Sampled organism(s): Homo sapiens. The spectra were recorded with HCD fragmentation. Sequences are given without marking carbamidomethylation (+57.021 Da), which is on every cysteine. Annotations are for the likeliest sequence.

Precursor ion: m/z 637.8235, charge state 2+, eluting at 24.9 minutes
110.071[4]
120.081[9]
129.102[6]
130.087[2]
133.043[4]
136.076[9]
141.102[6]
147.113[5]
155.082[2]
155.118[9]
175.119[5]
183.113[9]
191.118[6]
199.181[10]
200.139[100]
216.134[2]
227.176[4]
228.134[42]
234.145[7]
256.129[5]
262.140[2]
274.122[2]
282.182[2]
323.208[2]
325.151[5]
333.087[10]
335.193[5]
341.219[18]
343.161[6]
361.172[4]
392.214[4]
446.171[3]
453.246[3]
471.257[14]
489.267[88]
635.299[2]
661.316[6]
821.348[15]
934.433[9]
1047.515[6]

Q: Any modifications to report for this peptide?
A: No, there is none to report.

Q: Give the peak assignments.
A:
147.113 y(1)
234.145 y(2)
335.193 y(3)
392.214 y(4)
489.267 y(5)
661.316 y(7)
821.348 y(8)
934.433 y(9)
1047.515 y(10)
228.134 b(2)
341.219 b(3)
129.102 y(1)-18
130.087 y(1)-17
216.134 y(2)-18
471.257 y(5)-18
323.208 b(3)-18
200.139 a(2)
155.082 PG internal
199.181 IL-28 internal
227.176 IL internal
256.129 PGT internal
274.122 LC internal
333.087 CGD internal
343.161 PGTS internal
446.171 LCGD internal
133.043 imm. C(cam)

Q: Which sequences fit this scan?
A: NILLCGDPGTSK
Estimated probability: 99%

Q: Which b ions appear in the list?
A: b2 and b3.

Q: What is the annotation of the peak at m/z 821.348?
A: mz=821.348; ion=y(8); description=the last 8 residues (CGDPGTSK), charge 1+